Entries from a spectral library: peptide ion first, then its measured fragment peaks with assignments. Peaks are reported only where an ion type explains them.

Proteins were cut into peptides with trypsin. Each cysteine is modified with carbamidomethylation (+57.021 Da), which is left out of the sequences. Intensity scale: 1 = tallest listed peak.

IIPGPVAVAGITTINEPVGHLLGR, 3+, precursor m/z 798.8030
(110.071;0.086) <imm. H>
(143.117;0.089) <int VA-CO>
(155.081;0.179) <int PG>
(169.133;0.223) <int PV-CO>
(171.112;0.121) <int VA>
(175.118;0.204) <y(1)>
(197.128;0.160) <int PV>
(199.180;0.618) <a(2)>
(227.174;0.243) <b(2)>
(228.134;0.083) <int IN>
(232.139;0.148) <y(2)>
(244.092;0.088) <int NE>
(252.133;0.064) <int PGP>
(254.149;0.079) <int GPV>
(268.165;0.122) <int IPG>
(270.180;0.102) <int VAV>
(325.186;0.120) <int GPVA>
(345.223;0.122) <y(3)>
(351.201;0.349) <int PGPV>
(367.232;0.103) <int PVAV>
(422.238;0.477) <int PGPVA>
(424.757;0.275) <y(8)(2+)>
(458.307;0.093) <y(4)>
(495.291;0.088) <int PVAVAG>
(521.306;0.321) <int PGPVAV>
(595.364;0.097) <y(5)>
(652.386;0.247) <y(6)>
(703.888;0.128) <y(13)(2+)>
(723.410;0.080) <y(22)(3+)>
(751.454;0.092) <y(7)>
(788.942;0.107) <y(15)(2+)>
(824.460;0.187) <y(16)(2+)>
(848.508;1.000) <y(8)>
(873.993;0.099) <y(17)(2+)>
(909.514;0.104) <y(18)(2+)>
(977.554;0.204) <y(9)>
(1084.611;0.137) <y(22)(2+)>
(1085.114;0.199) <y(22)(2+)+i>
(1091.592;0.598) <y(10)>
(1204.680;0.129) <y(11)>
(1305.716;0.135) <y(12)>
(1406.771;0.218) <y(13)>
(1576.868;0.149) <y(15)>
(1647.906;0.128) <y(16)>
Confidence in the match: 99%

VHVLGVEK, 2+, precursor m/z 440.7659
(102.055;0.061) <imm. E>
(110.071;0.398) <imm. H>
(129.102;0.253) <y(1)-H2O>
(130.086;0.244) <y(1)-NH3>
(143.118;0.025) <int LG-CO>
(147.112;0.276) <y(1)>
(157.097;0.032) <int GV>
(171.112;0.023) <int LG>
(185.164;0.072) <int VL-CO>
(209.139;0.354) <a(2)>
(213.159;0.059) <int VL>
(237.134;1.000) <b(2)>
(258.144;0.219) <y(2)-H2O>
(270.180;0.153) <int VLG>
(276.154;0.215) <y(2)>
(286.139;0.036) <int GVE>
(336.202;0.248) <b(3)>
(350.217;0.021) <int HVL>
(369.248;0.036) <int VLGV>
(375.222;0.045) <y(3)>
(391.230;0.687) <y(7)(2+)>
(399.222;0.071) <int LGVE>
(407.238;0.056) <int HVLG>
(432.243;0.225) <y(4)>
(449.286;0.020) <b(4)>
(478.311;0.051) <a(5)>
(506.307;0.164) <b(5)>
(527.314;0.025) <y(5)-H2O>
(545.327;0.423) <y(5)>
(577.379;0.045) <a(6)>
(605.375;0.066) <b(6)>
(644.395;0.673) <y(6)>
(781.453;0.068) <y(7)>
Confidence in the match: 99%